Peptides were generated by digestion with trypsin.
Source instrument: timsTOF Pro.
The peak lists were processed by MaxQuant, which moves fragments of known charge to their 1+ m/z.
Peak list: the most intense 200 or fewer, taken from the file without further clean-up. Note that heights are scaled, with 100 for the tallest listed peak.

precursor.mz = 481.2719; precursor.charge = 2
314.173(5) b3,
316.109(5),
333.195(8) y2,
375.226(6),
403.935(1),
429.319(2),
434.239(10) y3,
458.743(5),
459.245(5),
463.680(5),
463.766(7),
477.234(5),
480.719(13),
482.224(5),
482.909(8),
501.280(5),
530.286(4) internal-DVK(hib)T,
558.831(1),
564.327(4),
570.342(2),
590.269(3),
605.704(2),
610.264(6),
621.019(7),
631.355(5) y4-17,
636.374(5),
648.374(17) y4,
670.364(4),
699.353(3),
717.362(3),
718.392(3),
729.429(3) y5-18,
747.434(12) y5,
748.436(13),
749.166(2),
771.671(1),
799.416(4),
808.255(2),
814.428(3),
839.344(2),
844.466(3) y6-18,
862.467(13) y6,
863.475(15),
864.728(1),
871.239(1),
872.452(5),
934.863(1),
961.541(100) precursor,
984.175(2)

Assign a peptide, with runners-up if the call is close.
VDVK(hib)TWK, 0.90

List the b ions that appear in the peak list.
b3.

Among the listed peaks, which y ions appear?
y2, y3, y4, y5 and y6.

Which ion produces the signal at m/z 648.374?
For m/z 648.374, the assignment is y4: the last 4 residues (KTWK), charge 1+.